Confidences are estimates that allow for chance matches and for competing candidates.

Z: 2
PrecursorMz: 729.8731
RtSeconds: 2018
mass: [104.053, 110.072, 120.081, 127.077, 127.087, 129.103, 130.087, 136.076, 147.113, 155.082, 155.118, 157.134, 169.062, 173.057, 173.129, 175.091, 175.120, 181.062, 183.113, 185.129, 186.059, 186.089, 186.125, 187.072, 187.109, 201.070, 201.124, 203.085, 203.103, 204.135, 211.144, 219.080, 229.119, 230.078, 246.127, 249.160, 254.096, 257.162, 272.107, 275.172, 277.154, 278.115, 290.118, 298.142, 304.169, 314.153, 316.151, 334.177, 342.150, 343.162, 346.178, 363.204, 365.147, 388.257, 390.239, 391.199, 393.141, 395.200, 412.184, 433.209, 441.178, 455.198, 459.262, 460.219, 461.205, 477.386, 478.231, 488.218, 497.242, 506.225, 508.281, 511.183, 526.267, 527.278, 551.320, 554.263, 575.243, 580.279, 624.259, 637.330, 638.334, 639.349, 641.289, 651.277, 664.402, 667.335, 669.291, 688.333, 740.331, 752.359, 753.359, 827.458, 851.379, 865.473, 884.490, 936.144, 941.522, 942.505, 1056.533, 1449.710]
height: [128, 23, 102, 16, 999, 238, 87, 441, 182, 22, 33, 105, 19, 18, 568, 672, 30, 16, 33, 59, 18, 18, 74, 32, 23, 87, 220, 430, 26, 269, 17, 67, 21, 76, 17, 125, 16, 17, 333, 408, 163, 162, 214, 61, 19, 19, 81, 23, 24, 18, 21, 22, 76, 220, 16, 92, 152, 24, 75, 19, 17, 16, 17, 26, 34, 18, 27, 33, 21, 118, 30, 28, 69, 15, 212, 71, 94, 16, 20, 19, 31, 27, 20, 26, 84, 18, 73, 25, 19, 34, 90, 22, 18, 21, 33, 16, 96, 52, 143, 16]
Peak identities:
| m/z | ion |
|---|---|
| 147.113 | y1 +K |
| 204.135 | y2 +G |
| 275.172 | y3 +A |
| 388.257 | y4 +I |
| 551.320 | y5 +Y |
| 664.402 | y6 +L |
| 884.490 | y8 +GY |
| 1056.533 | y10 +DG |
| 203.085 | b2 +AM |
| 290.118 | b3 +S |
| 129.103 | y1-H2O |
| 130.087 | y1-NH3 |
| 186.125 | y2-H2O |
| 187.109 | y2-NH3 |
| 257.162 | y3-H2O |
| 272.107 | b3-H2O |
| 175.091 | a2 |
| 157.134 | int. IA-CO |
| 173.057 | int. DG |
| 173.129 | int. SL-CO |
| 183.113 | int. SL-H2O |
| 185.129 | int. IA |
| 201.070 | int. MS-H2O |
| 201.124 | int. SL |
| 219.080 | int. MS |
| 229.119 | int. LD |
| 230.078 | int. DGG |
| 249.160 | int. YL-CO |
| 277.154 | int. YL |
| 278.115 | int. GGY |
| 298.142 | int. SLD-H2O |
| 316.151 | int. SLD |
| 334.177 | int. GYL |
| 343.162 | int. LDGG |
| 390.239 | int. LYI |
| 391.199 | int. GGYL |
| 393.141 | int. DGGY |
| 497.242 | int. GYLY |
| 104.053 | M immonium |
| 136.076 | Y immonium |
Sequence: AMSLDGGYLYIAGK, probability 90%
Molecular formula: C66H103N15O20S; Monoisotopic mass: 1457.7225 Da; Mass error: +6.3 ppm; Cleavages seen: 10 of 13; Taxon: Bos taurus; Specificity: one end was not made by the enzyme; Order not fixed by the main ion series: A1-M2, D5-G6, G7-Y8

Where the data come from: Biological source: Homo sapiens. The enzyme used for digestion was trypsin. Recorded with HCD fragmentation (instrument: Q Exactive).